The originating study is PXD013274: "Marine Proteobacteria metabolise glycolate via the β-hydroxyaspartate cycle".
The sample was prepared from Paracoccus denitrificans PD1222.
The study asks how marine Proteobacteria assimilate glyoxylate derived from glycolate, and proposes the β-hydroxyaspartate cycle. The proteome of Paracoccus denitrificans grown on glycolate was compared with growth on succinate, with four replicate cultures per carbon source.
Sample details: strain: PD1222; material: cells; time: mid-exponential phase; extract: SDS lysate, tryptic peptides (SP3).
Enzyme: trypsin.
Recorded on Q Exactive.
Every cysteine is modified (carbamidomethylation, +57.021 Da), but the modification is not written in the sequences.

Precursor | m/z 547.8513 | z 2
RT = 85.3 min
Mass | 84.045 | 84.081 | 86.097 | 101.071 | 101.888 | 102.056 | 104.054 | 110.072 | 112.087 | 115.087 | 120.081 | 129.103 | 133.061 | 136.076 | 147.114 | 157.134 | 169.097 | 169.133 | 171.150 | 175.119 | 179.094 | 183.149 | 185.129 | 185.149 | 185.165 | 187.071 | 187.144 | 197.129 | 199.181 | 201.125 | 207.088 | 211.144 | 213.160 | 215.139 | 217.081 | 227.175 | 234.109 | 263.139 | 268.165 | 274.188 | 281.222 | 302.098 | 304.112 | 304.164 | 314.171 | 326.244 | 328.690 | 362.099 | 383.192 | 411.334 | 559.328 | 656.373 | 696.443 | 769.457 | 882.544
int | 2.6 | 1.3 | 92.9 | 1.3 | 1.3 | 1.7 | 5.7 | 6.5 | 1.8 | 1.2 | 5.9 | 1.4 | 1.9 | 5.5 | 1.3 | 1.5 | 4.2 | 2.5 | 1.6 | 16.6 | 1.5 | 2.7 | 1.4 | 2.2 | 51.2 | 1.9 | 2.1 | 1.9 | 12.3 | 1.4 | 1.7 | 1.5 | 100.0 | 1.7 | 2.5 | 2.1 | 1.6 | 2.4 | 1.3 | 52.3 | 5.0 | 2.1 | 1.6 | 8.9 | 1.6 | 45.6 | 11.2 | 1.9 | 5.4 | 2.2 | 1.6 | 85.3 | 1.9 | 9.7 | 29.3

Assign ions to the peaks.
y1+: 175.12
y2+: 274.19
y6+: 656.37
y6++: 328.69
y7+: 769.46
y8+: 882.54
b2+: 213.16
b3+: 326.24
a2+: 185.17
int. PA: 169.10
int. IP-CO: 183.15
int. LI-CO: 199.18
int. IP: 211.14
int. LI: 227.18
int. PAV: 268.17
int. VDV: 314.17
int. PAVD: 383.19
imm. L/I: 86.10
imm. R-NH3: 112.09

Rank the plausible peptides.
1) IVLIPAVDVR | firm, 99%